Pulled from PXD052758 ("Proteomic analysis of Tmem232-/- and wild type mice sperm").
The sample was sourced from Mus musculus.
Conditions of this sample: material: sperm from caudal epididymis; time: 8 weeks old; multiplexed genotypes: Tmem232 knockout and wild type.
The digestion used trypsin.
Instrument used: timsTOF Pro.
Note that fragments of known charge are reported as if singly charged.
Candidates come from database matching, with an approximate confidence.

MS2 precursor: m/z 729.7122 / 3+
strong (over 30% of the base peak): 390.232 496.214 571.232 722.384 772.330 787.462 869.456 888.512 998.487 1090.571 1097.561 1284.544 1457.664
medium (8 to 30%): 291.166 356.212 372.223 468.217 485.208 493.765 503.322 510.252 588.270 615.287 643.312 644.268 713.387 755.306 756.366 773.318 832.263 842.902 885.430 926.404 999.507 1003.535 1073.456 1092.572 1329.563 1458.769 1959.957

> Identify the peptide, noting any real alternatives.
* LLEASHAFEVSDTGNLIVSGK [confident]

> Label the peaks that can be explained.
291.17 -> y3; 356.21 -> b3; 372.22 -> y4-H2O; 390.23 -> y4; 493.77 -> y10-NH3 2+; 503.32 -> y5; 722.38 -> b7; 787.46 -> y8; 842.90 -> b16 2+; 869.46 -> b8; 888.51 -> y9; 998.49 -> b9; 1003.54 -> y10; 1090.57 -> y11; 1097.56 -> b10; 1457.66 -> b14

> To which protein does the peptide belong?
Fatty acid synthase (Fasn, P19096), residues 937 to 957.

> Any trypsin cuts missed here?
None present.

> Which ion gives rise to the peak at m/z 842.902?
The ion b16 2+ gives the peak at m/z 842.902; it corresponds to the first 16 residues (LLEASHAFEVSDTGNL), charge 2+.

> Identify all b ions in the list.
b3, b7, b8, b9, b10, b14 and b16.